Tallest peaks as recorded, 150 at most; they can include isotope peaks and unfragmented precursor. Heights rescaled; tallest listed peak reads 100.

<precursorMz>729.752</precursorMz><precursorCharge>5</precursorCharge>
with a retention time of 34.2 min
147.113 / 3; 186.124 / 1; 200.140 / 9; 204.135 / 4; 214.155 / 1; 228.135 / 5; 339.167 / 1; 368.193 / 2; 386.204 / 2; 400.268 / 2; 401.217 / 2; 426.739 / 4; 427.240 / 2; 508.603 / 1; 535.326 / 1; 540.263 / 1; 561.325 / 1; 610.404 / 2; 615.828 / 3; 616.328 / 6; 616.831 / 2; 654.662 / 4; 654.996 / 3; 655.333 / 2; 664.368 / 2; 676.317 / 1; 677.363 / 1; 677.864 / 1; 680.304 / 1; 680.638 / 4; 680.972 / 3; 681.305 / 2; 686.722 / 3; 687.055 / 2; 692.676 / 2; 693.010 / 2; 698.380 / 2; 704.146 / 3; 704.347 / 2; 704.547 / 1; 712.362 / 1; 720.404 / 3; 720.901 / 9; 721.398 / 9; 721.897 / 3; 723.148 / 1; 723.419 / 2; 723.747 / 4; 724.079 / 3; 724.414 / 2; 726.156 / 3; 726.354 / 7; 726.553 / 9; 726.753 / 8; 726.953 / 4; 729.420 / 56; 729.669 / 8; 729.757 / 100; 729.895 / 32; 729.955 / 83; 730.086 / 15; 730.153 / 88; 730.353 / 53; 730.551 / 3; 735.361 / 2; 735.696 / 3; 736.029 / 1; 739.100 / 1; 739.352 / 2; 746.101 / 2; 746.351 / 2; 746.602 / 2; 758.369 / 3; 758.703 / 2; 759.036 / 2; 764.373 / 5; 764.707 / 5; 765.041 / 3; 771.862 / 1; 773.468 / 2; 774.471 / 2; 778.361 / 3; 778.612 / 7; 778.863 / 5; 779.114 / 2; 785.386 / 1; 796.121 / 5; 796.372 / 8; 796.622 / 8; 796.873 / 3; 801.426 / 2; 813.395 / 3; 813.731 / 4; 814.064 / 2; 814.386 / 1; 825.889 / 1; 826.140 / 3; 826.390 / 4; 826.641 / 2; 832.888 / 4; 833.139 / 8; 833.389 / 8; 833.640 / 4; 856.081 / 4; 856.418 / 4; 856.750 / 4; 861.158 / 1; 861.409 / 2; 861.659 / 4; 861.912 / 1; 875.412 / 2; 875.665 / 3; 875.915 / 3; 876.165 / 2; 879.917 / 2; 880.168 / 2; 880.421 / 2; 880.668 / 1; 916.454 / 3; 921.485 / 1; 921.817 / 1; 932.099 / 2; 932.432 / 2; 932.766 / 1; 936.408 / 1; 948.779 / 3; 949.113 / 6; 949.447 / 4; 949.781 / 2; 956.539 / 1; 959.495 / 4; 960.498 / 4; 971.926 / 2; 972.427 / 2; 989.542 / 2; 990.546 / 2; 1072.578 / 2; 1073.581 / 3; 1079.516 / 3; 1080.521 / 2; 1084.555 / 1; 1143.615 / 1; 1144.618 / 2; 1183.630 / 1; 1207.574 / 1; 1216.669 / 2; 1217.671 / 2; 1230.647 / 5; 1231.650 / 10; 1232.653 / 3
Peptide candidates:
1) ERVVRPDSELGERPPEDNQSFQYDHEAFLGK | 99%
PTMs: none; Explained intensity: 55%; Cleavages seen: 14 of 30; Order not fixed by the main ion series: E1-D7, S8-R13, P14-D17, A27-L29
Annotated peaks: [(147.113, "y1+"), (204.135, "y2+"), (535.326, "y5+"), (664.368, "y6+"), (801.426, "y7+"), (401.217, "y7++"), (916.454, "y8+"), (1079.516, "y9+"), (540.263, "y9++"), (1207.574, "y10+"), (426.739, "b7++"), (508.603, "b13+++"), (654.662, "b17+++"), (692.676, "b18+++"), (735.361, "b19+++"), (764.373, "b20+++"), (813.395, "b21+++"), (856.081, "b22+++"), (948.779, "b24+++"), (186.124, "y2-H2O+"), (833.389, "y14-H2O++"), (368.193, "b3-NH3+"), (726.156, "p-H2O^5"), (726.354, "p-NH3^5"), (729.757, "p^5"), (427.240, "b7++ isotope"), (654.996, "b17+++ isotope"), (655.333, "b17+++ 2nd isotope"), (693.010, "b18+++ isotope"), (726.553, "p-NH3^5 isotope"), (726.753, "p-NH3^5 2nd isotope"), (726.953, "p-NH3^5 3rd isotope"), (729.955, "p^5 isotope"), (730.153, "p^5 2nd isotope"), (730.353, "p^5 3rd isotope"), (735.696, "b19+++ isotope"), (736.029, "b19+++ 2nd isotope"), (764.707, "b20+++ isotope"), (765.041, "b20+++ 2nd isotope"), (813.731, "b21+++ isotope"), (814.064, "b21+++ 2nd isotope"), (856.418, "b22+++ isotope"), (856.750, "b22+++ 2nd isotope"), (949.113, "b24+++ isotope"), (949.447, "b24+++ 2nd isotope"), (949.781, "b24+++ 3rd isotope"), (1080.521, "y9+ isotope")]

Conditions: Species listed for the study: Homo sapiens and Mus musculus. Experimental condition: genotype: JMJD5 wild type. The peptides result from digestion with trypsin. Instrument used: Orbitrap Fusion Lumos. Fragmentation used: HCD.